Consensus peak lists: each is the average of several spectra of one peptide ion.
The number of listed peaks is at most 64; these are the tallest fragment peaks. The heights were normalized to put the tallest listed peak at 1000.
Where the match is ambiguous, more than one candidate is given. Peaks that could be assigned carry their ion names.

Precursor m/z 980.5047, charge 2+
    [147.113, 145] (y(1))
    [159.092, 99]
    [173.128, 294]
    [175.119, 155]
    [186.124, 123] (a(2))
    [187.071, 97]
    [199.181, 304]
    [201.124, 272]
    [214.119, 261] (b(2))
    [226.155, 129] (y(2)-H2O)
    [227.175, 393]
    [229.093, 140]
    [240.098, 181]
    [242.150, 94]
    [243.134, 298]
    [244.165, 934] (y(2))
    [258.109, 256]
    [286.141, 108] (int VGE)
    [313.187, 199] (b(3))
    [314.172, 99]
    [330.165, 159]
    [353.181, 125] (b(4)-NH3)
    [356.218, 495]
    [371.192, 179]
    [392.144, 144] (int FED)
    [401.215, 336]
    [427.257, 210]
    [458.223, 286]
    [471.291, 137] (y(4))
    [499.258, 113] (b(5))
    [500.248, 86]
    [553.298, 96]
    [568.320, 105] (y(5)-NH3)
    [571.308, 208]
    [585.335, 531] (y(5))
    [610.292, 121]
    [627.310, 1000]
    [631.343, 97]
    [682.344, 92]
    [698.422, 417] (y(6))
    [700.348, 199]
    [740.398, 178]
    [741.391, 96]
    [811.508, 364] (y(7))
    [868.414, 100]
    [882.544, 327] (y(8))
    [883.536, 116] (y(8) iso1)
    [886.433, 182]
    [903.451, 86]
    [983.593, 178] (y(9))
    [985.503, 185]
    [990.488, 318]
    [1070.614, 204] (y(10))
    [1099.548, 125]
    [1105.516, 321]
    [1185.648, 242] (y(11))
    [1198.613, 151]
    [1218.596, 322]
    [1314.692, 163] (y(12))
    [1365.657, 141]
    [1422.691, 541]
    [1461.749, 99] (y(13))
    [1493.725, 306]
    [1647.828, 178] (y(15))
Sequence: NVVGEFEDSTALINNLPK
Certainty: 0.99
Modified residues: none
Calculated monoisotopic mass: 1958.9949 Da
Matched intensity: 36%
Cleavages seen: 14 of 17
Organism: Escherichia coli
Residues the ladder does not order: N1-V2, G4-E5, N15-L16

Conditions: Taxon: Escherichia coli. Fragmentation was done with HCD.